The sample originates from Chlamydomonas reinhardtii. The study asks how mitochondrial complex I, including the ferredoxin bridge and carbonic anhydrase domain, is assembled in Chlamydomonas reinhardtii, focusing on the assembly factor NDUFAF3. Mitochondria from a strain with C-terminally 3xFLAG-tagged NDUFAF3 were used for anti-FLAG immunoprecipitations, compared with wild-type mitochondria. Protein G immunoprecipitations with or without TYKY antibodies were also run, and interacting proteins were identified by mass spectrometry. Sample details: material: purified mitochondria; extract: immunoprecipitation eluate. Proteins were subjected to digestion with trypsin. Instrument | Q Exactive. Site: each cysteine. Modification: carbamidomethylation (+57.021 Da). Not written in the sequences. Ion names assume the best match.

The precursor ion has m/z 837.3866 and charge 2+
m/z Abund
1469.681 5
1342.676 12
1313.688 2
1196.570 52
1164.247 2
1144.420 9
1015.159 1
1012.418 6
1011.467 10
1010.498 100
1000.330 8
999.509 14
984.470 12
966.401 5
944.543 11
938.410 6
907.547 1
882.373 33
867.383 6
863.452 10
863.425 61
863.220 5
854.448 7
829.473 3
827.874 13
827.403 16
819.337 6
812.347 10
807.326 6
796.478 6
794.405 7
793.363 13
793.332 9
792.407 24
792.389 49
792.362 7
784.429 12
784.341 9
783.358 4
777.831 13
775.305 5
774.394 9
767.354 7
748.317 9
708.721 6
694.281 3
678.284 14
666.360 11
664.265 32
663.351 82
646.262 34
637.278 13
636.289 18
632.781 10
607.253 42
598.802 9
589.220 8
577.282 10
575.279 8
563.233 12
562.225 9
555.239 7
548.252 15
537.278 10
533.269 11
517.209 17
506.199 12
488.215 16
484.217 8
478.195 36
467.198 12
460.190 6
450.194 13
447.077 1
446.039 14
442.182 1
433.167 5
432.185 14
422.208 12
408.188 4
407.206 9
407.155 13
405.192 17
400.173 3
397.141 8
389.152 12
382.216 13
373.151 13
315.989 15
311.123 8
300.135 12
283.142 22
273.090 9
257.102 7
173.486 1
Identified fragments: y6 = 663.351, y7 = 792.389, y8 = 863.425, y9 = 1010.498, y10 = 1196.570, y10^2 = 598.802, y13 = 1469.681, b4 = 407.155, b5 = 478.195, b6 = 664.265, b8 = 882.373, b4-18 = 389.152, b5-18 = 460.190, b6-18 = 646.262, b7-18 = 793.332, internal PGQ = 283.142, internal AWF = 405.192
Best match: GFDSAWFAEPGQYAK (99%)
Mods: none; Formula: C79H104N18O23; Calculated monoisotopic mass: 1672.7522 Da; Precursor error: +3.9 ppm; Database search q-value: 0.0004; Measured neutral mass: 1672.759 Da